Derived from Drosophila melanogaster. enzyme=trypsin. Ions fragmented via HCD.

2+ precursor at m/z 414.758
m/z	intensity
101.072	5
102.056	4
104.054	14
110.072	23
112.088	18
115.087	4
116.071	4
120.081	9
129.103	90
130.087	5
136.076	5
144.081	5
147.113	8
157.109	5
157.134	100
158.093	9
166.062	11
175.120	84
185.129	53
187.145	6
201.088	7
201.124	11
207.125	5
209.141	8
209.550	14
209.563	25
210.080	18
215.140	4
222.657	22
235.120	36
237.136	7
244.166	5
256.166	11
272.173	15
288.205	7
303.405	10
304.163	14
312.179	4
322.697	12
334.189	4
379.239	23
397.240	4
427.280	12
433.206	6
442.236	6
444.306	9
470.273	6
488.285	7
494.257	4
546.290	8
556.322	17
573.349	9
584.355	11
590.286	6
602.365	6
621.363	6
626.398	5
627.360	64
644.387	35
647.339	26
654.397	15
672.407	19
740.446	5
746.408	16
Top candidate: ALAELRR (more likely than not, 75%); alternatively something else (less likely, 25%)
Observed mass: 827.501 Da
Assigned peaks:
E immonium 102.056
R-NH3 immonium 112.088
y1-H2O 157.109
a2 157.134
y1-NH3 158.093
y1 175.120
b2 185.129
internal-AE 201.088
b3 256.166
y5++ 322.697
y6++ 379.239
y3-NH3 427.280
y3 444.306
internal-AELR 470.273
y4-NH3 556.322
y4 573.349
a6 626.398
y5-NH3 627.360
y5 644.387
b6 654.397
y6-NH3 740.446